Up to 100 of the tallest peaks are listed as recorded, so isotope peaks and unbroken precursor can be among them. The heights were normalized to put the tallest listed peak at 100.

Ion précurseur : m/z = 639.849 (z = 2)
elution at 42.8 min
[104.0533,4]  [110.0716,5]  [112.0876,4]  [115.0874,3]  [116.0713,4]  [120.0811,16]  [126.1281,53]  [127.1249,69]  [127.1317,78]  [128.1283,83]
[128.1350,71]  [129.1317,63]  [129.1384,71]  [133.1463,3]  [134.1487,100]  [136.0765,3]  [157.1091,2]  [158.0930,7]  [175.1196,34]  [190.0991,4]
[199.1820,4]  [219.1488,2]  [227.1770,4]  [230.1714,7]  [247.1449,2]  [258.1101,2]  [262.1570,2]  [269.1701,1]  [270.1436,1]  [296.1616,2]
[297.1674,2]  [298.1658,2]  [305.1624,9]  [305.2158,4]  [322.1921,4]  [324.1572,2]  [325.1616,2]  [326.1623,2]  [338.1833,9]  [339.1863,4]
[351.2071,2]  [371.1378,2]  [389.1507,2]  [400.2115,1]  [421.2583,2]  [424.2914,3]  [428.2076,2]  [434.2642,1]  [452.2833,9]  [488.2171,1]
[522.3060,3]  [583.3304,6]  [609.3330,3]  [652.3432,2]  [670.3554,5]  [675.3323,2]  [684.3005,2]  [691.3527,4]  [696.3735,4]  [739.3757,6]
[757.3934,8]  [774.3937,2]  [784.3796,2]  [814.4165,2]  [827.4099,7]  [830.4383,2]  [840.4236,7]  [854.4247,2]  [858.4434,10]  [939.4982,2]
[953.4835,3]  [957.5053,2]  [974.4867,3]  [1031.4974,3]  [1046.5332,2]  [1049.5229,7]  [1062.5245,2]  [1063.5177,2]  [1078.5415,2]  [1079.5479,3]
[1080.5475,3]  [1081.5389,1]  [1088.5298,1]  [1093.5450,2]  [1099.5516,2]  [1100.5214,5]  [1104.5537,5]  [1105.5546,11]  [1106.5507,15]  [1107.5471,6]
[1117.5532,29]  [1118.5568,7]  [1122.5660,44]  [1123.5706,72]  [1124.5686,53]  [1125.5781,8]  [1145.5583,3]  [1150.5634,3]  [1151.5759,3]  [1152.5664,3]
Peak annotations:
* 134.1487 = reporter ion
* 128.1283 = reporter ion
* 127.1317 = reporter ion
* 128.1350 = reporter ion
* 129.1384 = reporter ion
* 127.1249 = reporter ion
* 129.1317 = reporter ion
* 126.1281 = reporter ion
* 175.1196 = y1
* 120.0811 = immonium F
* 858.4434 = b5
* 452.2833 = b1
* 305.1624 = y2-17
* 757.3934 = b4
* 827.4099 = y7
* 840.4236 = b5-18
* 158.0930 = y1-17
* 739.3757 = b4-18
* 583.3304 = b2
* 1104.5537 = b7
* 670.3554 = b3
* 305.2158 = whole tag
* 322.1921 = y2
* 696.3735 = y6
* 104.0533 = immonium M
* 112.0876 = immonium R-17
* 133.1463 = reporter ion
* 424.2914 = a1
* 522.3060 = y4
* 609.3330 = y5
* 939.4982 = b6-18
* 421.2583 = y3
* 957.5053 = b6
* 296.1616 = y5-18^2
* 652.3432 = b3-18
* 157.1091 = y1-18
* 830.4383 = a5
Peptide candidates:
1. (+304.21)-FMSSTVFR (prob. 0.99)
Modified residues: a TMTpro tag on the N-terminus; Backbone bonds with an ion: 7 of 7; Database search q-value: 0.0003; From protein: Phosphatidylinositol 4-phosphate 5-kinase type-1 gamma (Pip5k1c, O70161); Position in protein: 438-445; Order not fixed by the main ion series: none

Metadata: Source species: Mus musculus. Conditions of this sample: material: medial prefrontal cortex. The digesting enzyme was trypsin. The measurements were made on Orbitrap Fusion Lumos.